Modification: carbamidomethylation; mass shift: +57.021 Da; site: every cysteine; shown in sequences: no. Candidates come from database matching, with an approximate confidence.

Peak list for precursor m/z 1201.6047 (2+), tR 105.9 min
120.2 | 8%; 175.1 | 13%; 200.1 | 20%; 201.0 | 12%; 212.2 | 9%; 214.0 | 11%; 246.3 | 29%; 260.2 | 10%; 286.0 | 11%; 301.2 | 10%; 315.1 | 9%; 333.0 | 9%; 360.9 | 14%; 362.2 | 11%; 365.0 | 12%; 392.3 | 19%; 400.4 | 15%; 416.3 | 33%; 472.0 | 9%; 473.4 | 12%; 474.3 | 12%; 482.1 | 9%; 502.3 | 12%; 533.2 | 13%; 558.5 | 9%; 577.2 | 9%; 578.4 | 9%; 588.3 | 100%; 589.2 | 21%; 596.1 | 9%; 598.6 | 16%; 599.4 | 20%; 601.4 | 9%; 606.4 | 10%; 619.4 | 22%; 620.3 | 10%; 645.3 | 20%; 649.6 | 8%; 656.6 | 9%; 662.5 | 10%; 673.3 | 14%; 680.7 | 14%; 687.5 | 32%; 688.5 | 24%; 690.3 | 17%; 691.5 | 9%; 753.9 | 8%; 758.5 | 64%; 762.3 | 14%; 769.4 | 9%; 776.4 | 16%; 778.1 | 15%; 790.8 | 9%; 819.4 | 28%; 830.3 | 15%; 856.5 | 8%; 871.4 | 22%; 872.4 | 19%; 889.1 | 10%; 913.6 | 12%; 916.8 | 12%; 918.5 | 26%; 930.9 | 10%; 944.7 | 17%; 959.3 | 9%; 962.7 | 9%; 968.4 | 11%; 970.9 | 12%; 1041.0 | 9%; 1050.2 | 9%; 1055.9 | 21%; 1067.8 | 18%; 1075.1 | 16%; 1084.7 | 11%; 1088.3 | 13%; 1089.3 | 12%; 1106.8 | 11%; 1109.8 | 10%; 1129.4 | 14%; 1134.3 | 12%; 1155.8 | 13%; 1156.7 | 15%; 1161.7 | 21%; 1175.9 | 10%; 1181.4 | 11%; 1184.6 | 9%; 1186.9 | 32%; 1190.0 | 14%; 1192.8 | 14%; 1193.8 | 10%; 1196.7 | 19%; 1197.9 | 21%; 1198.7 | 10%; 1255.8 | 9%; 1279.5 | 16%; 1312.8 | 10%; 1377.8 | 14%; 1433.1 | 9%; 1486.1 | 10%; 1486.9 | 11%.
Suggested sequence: (carb)-NFGQEAEVTEVGQVLAVGDGIAR
Match confidence: strong
Close rivals: none in contention
Modified residues: carbamylation on the N-terminus
Molecular formula: C102H164N30O37
Calculated mass: 2401.1874 Da
Matched intensity: 34%
Cleavages seen: 13 of 22
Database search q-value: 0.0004
Protein match: ATP synthase subunit alpha (atpA, A9W2R3)
Taxon: Methylorubrum extorquens
Precursor neutral mass: 2401.195 Da
Residues whose order the peaks leave open: N1-G3, Q4-E5, T9-V11, G12-V14, G18-D19, G20-I21
Marked peaks: 120.2 immonium F | 175.1 y1+ | 246.3 y2+ | 362.2 b3+ | 416.3 y4+ | 578.4 y12++ | 588.3 y6+ | 589.2 y6+ 13C | 601.4 b5-H2O+ | 619.4 b5+ | 620.3 b5+ 13C | 662.5 a6+ | 673.3 b6-NH3+ | 687.5 y7+ | 690.3 b6+ | 691.5 b6+ 13C | 758.5 y8+ | 819.4 b7+ | 871.4 y9+ | 918.5 b8+ | 1155.8 y12+ | 1192.8 precursor-H2O++

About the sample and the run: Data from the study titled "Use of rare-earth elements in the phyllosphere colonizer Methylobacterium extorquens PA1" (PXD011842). Organism of origin: Methylorubrum extorquens PA1. Experimental condition: strain: PA1; material: bacterial cells. The protein sample was treated with trypsin for digestion. The fragmentation method was HCD, and the measurements were made on Orbitrap Fusion. Low-resolution MS/MS; allow 0.5 m/z on fragment masses.